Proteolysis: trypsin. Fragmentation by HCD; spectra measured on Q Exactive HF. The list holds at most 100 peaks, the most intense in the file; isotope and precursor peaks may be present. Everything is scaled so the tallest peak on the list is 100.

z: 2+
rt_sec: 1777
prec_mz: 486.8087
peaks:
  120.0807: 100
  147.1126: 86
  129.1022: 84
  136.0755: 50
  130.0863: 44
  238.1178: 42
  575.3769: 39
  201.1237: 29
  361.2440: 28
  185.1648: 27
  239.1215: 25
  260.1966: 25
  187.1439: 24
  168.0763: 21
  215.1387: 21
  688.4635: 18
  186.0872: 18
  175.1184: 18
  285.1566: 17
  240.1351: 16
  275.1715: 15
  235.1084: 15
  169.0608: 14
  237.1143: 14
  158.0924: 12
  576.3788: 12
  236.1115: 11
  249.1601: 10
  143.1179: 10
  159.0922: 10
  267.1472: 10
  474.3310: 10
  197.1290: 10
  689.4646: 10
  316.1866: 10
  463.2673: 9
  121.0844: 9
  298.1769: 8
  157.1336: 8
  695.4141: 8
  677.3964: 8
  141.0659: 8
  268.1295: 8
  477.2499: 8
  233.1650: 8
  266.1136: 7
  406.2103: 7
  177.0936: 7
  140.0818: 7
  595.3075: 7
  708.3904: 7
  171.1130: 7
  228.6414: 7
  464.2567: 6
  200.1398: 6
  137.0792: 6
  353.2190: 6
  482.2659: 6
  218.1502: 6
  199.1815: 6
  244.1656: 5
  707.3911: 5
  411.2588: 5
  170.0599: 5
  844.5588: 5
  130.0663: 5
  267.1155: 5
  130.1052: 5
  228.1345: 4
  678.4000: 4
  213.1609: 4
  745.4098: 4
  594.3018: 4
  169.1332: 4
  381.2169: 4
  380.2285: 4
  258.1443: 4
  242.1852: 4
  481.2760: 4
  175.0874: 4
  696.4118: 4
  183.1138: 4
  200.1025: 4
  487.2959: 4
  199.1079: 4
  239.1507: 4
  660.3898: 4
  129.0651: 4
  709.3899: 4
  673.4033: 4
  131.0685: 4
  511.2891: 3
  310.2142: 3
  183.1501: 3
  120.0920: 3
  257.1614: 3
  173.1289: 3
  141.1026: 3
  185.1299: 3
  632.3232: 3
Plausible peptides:
1. QGVITITLK (prob. 0.99)
Molecular formula: C44H81N11O13
Intensity explained: 42%
Bonds covered: 8 of 8
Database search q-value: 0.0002
Measured neutral mass: 971.603 Da
Ion assignments:
147.1126  y1
129.1022  y1-H2O
130.0863  y1-NH3
575.3769  y5
361.2440  y3
260.1966  y2
168.0763  b2-H2O
688.4635  y6
186.0872  b2
285.1566  b3
169.0608  b2-NH3
158.0924  a2
576.3788  y5 isotope
267.1472  b3-H2O
474.3310  y4
689.4646  y6 isotope
316.1866  int TIT
298.1769  int TIT-H2O
695.4141  b7-H2O
268.1295  b3-NH3
482.2659  b5-NH3
844.5588  y8
130.1052  y1-H2O isotope
381.2169  b4-NH3
380.2285  b4-H2O
242.1852  y2-H2O
481.2760  b5-H2O
696.4118  b7-H2O isotope
257.1614  a3